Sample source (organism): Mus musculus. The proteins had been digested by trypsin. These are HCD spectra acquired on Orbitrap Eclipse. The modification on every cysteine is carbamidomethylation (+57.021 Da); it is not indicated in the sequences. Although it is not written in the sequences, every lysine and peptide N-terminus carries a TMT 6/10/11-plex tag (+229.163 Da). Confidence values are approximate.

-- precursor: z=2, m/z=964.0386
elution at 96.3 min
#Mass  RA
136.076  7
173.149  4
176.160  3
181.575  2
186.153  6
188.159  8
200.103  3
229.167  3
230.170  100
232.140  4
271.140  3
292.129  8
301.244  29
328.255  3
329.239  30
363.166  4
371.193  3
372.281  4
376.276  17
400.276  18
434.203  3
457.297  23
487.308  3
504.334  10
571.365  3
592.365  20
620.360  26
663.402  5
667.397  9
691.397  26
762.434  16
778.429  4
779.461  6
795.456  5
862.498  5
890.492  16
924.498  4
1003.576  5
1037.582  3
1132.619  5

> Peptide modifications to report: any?
Nope.

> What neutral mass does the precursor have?
Using (m/z − 1.00728) × 2, the mass is 1926.063 Da.

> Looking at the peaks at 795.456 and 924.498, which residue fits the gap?
The gap is 129.042, which matches glutamate (E), residue mass 129.043.

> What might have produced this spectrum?
VAGYAAQLEQYQK, 99%

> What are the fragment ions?
136.076 immonium Y; 200.103 AQ internal; 230.170 cleaved tag; 271.140 AAQ internal; 292.129 QY internal; 301.244 a1; 329.239 b1; 363.166 AGYA internal; 371.193 QLE internal; 372.281 a2; 376.276 y1; 400.276 b2; 434.203 YAAQ internal; 457.297 b3; 487.308 y2-NH3; 504.334 y2; 592.365 a4; 620.360 b4; 663.402 a5; 667.397 y3; 691.397 b5; 762.434 b6; 778.429 y4-NH3; 795.456 y4; 862.498 a7; 890.492 b7; 924.498 y5; 1003.576 b8; 1037.582 y6; 1132.619 b9

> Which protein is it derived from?
Alpha-soluble NSF attachment protein (Napa, Q9DB05), residues 168 to 180.

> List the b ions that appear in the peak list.
b1, b2, b3, b4, b5, b6, b7, b8 and b9.

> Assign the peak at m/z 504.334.
Assignment for m/z 504.334: y2, i.e. the last 2 residues (QK), charge 1+.